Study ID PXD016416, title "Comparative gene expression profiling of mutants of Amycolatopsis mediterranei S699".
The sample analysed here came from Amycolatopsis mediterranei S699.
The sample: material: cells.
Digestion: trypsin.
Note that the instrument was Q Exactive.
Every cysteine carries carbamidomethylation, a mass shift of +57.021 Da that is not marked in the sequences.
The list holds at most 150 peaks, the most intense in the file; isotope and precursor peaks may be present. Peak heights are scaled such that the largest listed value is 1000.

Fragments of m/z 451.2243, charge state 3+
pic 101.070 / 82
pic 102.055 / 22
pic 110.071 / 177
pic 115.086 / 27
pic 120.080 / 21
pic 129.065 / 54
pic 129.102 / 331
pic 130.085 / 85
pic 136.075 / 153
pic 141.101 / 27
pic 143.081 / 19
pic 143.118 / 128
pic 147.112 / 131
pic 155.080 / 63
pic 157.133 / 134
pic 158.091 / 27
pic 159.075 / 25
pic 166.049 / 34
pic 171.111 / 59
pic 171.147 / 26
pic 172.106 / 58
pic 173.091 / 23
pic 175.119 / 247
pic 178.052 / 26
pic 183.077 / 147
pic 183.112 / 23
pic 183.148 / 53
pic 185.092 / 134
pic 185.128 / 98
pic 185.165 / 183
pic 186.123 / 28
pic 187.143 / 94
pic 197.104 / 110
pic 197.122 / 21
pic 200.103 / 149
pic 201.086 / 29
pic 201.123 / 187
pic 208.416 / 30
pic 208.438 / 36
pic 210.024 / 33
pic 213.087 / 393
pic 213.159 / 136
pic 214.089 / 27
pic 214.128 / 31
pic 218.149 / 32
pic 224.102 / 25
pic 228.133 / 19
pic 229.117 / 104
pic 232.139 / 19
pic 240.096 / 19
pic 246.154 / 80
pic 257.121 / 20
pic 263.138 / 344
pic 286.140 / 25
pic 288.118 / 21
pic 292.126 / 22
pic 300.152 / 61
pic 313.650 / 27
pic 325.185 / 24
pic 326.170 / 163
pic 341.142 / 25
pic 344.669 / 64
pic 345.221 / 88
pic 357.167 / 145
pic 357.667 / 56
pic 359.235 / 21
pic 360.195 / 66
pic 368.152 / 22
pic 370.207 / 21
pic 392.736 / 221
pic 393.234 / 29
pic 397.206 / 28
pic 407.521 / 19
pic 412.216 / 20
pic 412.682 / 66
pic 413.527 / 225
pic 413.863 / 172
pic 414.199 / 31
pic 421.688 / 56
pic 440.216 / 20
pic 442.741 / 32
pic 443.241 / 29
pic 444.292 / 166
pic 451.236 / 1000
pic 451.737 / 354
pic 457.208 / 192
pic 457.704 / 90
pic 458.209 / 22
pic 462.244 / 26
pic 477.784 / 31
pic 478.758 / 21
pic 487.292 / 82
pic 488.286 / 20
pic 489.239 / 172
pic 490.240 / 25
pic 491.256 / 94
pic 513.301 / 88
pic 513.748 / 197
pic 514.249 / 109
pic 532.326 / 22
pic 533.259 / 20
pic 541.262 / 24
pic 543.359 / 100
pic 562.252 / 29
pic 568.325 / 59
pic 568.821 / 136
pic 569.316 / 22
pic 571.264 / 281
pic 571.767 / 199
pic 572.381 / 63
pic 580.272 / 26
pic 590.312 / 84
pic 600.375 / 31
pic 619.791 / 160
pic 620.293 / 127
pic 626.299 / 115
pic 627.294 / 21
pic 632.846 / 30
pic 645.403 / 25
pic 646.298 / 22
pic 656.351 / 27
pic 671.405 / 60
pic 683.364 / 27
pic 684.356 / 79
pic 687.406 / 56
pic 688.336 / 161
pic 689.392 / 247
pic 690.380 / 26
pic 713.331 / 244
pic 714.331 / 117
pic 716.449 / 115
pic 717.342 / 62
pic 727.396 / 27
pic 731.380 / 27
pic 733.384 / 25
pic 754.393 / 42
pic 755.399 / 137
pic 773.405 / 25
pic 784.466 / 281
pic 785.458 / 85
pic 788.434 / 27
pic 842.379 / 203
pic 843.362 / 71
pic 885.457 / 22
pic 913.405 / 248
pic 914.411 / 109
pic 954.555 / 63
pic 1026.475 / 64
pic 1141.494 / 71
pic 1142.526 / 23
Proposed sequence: IPDLAESHENAR
Match probability: 99%
Modified residues: none
Error: -1.3 ppm
Cleavages seen: 11 of 11
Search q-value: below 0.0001
Source protein: Threonine aldolase (RAM_46545, A0A9R0UE97)
Taxon: Amycolatopsis mediterranei
Residues whose order the peaks leave open: none
Assignments: 571.264 [y10(2+)], 913.405 [y8], 175.119 [y1], 713.331 [y6], 413.527 [y11(3+)], 842.379 [y7], 571.767 [y10(2+) iso1], 513.748 [y9(2+)], 457.208 [y8(2+)], 110.071 [H immonium], 413.863 [y11(3+) iso1], 489.239 [y4], 326.170 [b3], 619.791 [y11(2+)], 357.167 [y6(2+)], 620.293 [y11(2+) iso1], 714.331 [y6 iso1], 626.299 [y5], 514.249 [y9(2+) iso1], 914.411 [y8 iso1], 246.154 [y2], 412.682 [y7-H2O(2+)], 360.195 [y3], 1026.475 [y9], 300.152 [internal DLA], 357.667 [y6(2+) iso1], 421.688 [y7(2+)], 183.148 [a2], 414.199 [y11(3+) iso2], 562.252 [y10-H2O(2+)], 397.206 [internal PDLA], 158.091 [y1-NH3], 313.650 [y5(2+)], 580.272 [b11-H2O(2+)], 490.240 [y4 iso1], 102.055 [E immonium], 288.118 [internal AES]